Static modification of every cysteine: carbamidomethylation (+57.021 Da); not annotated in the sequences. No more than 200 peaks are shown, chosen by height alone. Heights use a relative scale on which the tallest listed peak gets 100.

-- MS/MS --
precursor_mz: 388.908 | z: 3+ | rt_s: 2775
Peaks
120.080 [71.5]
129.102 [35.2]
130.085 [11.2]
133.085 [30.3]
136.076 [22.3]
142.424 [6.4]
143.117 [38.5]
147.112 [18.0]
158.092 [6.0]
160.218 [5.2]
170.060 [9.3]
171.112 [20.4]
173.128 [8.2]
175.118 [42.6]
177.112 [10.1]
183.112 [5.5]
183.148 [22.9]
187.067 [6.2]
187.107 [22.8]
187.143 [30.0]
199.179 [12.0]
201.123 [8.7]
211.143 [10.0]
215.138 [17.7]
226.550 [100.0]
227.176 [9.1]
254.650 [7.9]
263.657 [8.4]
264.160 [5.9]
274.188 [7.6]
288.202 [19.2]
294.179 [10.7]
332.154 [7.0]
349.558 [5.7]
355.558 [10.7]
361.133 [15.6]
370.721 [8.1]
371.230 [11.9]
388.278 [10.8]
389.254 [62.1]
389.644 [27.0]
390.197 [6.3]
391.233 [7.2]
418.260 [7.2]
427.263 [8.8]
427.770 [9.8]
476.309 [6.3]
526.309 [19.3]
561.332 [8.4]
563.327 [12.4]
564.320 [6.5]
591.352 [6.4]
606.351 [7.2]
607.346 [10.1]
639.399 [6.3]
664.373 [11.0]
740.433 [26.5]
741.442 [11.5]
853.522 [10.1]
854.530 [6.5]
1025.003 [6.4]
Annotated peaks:
- 175.118: y1
- 740.433: y6
- 171.112: a2
- 526.309: y4
- 288.202: y2
- 741.442: y6 isotope
- 294.179: b3-H2O
- 853.522: y7
- 427.263: y7++
- 263.657: y4++
- 370.721: y6++
- 254.650: y4-H2O++
- 418.260: y7-H2O++
- 854.530: y7 isotope
- 639.399: b6
- 158.092: y1-NH3
- 264.160: y4++ isotope
Best match: TPLLTIHTIR
Assignment confidence: almost certain, 98%
Alternatives: none found
PTMs: none
Theoretical neutral mass: 1163.7026 Da
Share of listed intensity explained: 23%
Bond coverage: 5 of 9
Order taken from the database: T1-L3, T5-I6, H7-T8

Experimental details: Sample conditions: material: tomb wall material. Protein digestion was performed with trypsin. Measurements were performed with Orbitrap Exploris 480 as the instrument.